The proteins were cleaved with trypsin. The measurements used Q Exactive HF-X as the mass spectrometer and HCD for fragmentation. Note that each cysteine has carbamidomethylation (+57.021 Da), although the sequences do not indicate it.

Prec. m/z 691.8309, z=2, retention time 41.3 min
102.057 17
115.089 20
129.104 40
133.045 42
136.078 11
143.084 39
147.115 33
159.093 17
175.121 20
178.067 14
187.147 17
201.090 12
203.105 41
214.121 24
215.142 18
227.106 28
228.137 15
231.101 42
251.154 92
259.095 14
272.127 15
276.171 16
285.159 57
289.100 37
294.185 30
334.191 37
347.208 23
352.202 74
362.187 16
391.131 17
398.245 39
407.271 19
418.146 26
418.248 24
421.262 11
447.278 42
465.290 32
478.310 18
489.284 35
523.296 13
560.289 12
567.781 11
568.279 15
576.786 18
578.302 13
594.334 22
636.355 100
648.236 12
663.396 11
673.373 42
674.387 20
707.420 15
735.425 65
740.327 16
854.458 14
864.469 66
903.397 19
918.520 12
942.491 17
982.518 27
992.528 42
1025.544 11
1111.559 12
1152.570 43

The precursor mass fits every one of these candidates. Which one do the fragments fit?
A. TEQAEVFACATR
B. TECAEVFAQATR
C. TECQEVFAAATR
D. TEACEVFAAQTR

C, that is, TECQEVFAAATR.

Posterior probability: 0.99
Annotated peaks:
* 102.057 = immonium E
* 133.045 = immonium C(cam)
* 175.121 = y1
* 203.105 = a2
* 214.121 = int AAA
* 231.101 = b2
* 276.171 = y2
* 347.208 = y3
* 391.131 = b3
* 418.146 = int ECQ
* 418.248 = y4
* 489.284 = y5
* 567.781 = y10-H2O^2
* 568.279 = y10-H2O^2 M+1
* 576.786 = y10^2
* 636.355 = y6
* 648.236 = b5
* 735.425 = y7
* 864.469 = y8
* 992.528 = y9
* 1152.570 = y10